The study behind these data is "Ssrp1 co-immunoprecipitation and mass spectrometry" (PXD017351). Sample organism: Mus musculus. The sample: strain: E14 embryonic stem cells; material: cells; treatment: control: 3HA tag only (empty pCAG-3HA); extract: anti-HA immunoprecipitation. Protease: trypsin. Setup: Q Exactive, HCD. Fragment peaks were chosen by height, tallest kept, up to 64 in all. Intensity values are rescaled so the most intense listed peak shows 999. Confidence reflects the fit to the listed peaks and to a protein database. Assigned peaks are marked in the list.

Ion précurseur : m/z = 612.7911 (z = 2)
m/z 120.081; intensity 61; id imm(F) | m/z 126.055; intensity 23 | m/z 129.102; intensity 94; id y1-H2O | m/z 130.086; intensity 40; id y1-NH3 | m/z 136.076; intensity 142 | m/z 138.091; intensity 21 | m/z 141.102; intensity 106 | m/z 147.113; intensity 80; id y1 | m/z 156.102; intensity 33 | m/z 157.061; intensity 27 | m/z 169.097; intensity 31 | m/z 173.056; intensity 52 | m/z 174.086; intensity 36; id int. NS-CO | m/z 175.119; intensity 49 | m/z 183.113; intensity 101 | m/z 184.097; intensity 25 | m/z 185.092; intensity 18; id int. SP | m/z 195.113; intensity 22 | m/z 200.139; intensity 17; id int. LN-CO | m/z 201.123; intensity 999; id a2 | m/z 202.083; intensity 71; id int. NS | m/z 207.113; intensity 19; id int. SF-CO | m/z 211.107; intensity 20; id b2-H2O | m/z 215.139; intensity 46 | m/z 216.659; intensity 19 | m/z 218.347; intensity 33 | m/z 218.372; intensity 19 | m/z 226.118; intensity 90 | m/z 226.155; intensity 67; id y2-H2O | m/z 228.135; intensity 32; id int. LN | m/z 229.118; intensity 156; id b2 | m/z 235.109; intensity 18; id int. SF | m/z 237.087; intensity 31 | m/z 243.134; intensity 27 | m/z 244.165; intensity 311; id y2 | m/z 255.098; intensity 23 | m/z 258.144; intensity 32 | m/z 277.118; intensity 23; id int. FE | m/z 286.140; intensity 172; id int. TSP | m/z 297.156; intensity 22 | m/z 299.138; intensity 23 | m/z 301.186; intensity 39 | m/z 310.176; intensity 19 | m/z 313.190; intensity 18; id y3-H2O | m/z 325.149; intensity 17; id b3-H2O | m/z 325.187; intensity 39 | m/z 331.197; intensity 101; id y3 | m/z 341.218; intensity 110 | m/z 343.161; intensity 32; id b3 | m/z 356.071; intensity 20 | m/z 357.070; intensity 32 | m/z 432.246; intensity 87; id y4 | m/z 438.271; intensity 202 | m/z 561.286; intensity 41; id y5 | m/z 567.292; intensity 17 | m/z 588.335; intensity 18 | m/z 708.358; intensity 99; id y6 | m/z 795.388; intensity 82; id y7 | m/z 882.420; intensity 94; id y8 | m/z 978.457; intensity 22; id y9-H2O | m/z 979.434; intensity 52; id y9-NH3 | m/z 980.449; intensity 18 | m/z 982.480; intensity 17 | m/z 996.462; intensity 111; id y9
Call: DLNSSFETSPK
Match confidence: 99%
Formula: C52H81N13O21
Theoretical neutral mass: 1223.5670 Da
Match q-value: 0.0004
Source protein: Serine/threonine-protein kinase VRK3 (Vrk3, Q8K3G5)
Species: Mus musculus
Measured neutral mass: 1223.568 Da